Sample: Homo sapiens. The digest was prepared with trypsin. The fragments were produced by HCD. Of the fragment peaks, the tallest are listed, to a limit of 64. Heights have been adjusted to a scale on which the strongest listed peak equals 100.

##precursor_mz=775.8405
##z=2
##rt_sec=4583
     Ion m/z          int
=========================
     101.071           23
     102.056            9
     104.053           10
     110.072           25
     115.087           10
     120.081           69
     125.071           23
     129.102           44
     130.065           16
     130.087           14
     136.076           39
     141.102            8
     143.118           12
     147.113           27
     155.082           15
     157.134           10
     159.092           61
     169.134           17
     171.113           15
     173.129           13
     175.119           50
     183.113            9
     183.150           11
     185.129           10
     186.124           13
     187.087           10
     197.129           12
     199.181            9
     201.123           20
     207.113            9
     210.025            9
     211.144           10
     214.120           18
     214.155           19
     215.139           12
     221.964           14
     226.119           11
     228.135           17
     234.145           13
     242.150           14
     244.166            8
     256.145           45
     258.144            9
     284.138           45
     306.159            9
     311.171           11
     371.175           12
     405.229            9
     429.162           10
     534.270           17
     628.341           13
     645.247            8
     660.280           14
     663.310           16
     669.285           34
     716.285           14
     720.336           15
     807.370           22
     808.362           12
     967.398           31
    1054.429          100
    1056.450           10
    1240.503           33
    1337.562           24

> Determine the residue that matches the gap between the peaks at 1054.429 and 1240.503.
Spacing 186.074 -> tryptophan (W), residue mass 186.079.

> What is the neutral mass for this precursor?
A neutral mass of 1549.666 Da follows from (m/z − 1.00728) × 2.

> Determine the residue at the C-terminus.
Arginine (R).

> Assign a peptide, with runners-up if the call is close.
(carb)-GLPWSC(cam)SADEVMR
Assignment confidence: high, 99%

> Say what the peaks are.
y1 +R	175.12
y2 +M	306.16
y3 +V	405.23
y4 +E	534.27
y6 +AD	720.34
y7 +S	807.37
y8 +C(cam)	967.40
y9 +S	1054.43
y10 +W	1240.50
y11 +P	1337.56
y11^2	669.29
b2 +(carb)-GL	214.12
b3 +P	311.17
y11-H2O^2	660.28
a2	186.12
imm E	102.06
imm M	104.05
imm W	159.09

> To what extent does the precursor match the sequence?
The mass error is +0.7 ppm, as the calculated m/z is 775.8400.

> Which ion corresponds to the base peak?
At m/z 1054.429: y9, corresponding to the last 9 residues (SCSADEVMR), charge 1+.

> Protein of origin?
Heterogeneous nuclear ribonucleoprotein H2 (HNRNPH2, P55795), residues 17 to 29.

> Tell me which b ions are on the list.
b2 and b3.